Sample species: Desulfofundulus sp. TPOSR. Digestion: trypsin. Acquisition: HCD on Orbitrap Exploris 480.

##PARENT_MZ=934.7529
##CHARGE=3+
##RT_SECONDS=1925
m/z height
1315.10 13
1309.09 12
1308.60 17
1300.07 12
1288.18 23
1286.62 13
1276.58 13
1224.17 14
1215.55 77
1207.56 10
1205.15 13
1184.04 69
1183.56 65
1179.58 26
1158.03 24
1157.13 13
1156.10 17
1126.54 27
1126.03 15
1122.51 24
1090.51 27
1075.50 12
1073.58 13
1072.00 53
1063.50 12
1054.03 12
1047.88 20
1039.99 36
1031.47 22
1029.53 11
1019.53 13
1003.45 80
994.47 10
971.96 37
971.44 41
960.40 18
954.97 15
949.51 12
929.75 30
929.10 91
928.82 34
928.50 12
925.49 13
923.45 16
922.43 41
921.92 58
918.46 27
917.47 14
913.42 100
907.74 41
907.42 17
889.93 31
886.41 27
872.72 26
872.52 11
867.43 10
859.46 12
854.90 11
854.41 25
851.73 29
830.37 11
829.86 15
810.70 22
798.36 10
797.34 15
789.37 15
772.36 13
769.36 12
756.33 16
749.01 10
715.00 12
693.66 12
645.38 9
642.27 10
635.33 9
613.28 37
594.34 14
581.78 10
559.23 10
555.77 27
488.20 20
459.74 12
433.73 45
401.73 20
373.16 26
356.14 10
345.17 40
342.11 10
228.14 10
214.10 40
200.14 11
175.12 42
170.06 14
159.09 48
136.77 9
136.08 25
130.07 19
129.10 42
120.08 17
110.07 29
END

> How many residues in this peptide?
Length: 23 residues.

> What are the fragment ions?
913.42  y(16)-17^2+
1003.45  y(17)^2+
1215.55  y(21)^2+
921.92  y(16)^2+
1072.00  y(18)^2+
159.09  immonium W
433.73  y(7)^2+
175.12  y(1)
345.17  a(2)
613.28  y(10)^2+
1039.99  y(18)-64^2+
889.93  y(16)-64^2+
110.07  immonium H
555.77  y(9)^2+
1090.51  y(19)-64^2+
1126.54  b(9)-18
886.41  y(15)^2+
872.72  y(22)^3+
373.16  b(2)
136.08  immonium Y
1158.03  y(20)^2+
1122.51  y(19)^2+
810.70  y(21)^3+
401.73  y(7)-64^2+
488.20  b(3)
960.40  b(7)
120.08  immonium F
1308.60  y(22)^2+
756.33  y(13)^2+
829.86  y(14)^2+
797.34  b(6)
1126.03  y(20)-64^2+
772.36  y(20)^3+
1276.58  y(11)-64
1300.07  y(22)-17^2+
1207.56  y(10)-18
559.23  b(4)
994.47  y(17)-18^2+
642.27  b(5)-18

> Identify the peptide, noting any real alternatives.
1. WWDATHYALFNGDDEDSTTM[Oxidation]VRR (prob. 99%)